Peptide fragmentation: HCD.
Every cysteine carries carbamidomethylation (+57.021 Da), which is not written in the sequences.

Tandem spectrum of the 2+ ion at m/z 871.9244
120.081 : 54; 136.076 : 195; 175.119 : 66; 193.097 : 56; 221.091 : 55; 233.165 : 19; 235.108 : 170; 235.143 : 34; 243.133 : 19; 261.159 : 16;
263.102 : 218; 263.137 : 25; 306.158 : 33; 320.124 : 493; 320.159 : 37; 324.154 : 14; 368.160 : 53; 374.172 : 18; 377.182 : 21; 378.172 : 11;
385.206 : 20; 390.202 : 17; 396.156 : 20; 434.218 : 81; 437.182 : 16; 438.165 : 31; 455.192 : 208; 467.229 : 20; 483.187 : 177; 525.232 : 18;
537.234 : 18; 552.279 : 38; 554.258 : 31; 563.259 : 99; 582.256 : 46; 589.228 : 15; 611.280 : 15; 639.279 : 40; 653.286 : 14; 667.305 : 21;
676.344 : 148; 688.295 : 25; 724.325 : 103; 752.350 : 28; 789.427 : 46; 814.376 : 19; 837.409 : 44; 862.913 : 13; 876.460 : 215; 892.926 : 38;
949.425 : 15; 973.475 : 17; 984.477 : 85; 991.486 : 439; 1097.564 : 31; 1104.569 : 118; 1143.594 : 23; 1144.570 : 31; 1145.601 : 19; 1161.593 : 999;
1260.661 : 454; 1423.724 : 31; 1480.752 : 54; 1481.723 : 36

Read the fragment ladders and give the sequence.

Taking the precursor at m/z 871.9244 with its charge of 2+, we get a neutral mass of 1741.834 Da.

Starting from water plus a proton (19.018), the y series reads from the C-terminus:
y1 175.119: +156.101 = R
y2 306.158: +131.039 = M
y3 434.218: +128.060 = Q
y4 563.259: +129.041 = E
y5 676.344: +113.085 = L/I
y6 789.427: +113.083 = L/I
y7 876.460: +87.033 = S
y8 991.486: +115.026 = D
y9 1104.569: +113.083 = L/I
y10 1161.593: +57.024 = G
y11 1260.661: +99.068 = V
y12 1423.724: +163.063 = Y
y13 1480.752: +57.028 = G
Going from the last y ion to the whole peptide (MH+): 262.09 = a gap, perhaps D + F, or M + M

b ladder from the N-terminus, baseline proton = 1.007:
b2 263.102: +262.095 = a gap, perhaps D + F, or M + M
b3 320.124: +57.022 = G
b4 483.187: +163.063 = Y
b5 582.256: +99.069 = V
b6 639.279: +57.023 = G

Partial sequence: {262.095}GYVGLDSLLEQMR. Each L may be isoleucine.

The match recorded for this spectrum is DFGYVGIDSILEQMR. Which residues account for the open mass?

DF weighs 262.095, for the gap of 262.095.
The whole peptide comes to 1741.835 Da, against 1741.834 measured.

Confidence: almost certain
Labelled peaks: 120.081 imm F | 136.076 imm Y | 175.119 y1 | 193.097 internal GY-CO | 221.091 internal GY | 235.108 a2 | 235.143 internal YV-CO | 243.133 internal LE | 263.102 b2 | 263.137 internal YV | 306.158 y2 | 320.124 b3 | 320.159 internal GYV | 368.160 internal FGY | 377.182 internal GYVG | 385.206 internal VGID | 434.218 y3 | 455.192 a4 | 467.229 internal FGYV | 483.187 b4 | 554.258 a5 | 563.259 y4 | 582.256 b5 | 611.280 a6 | 639.279 b6 | 676.344 y5 | 789.427 y6 | 862.913 parent-H2O 2+ | 876.460 y7 | 973.475 y8-H2O | 991.486 y8 | 1104.569 y9 | 1144.570 y10-NH3 | 1161.593 y10 | 1260.661 y11 | 1423.724 y12 | 1480.752 y13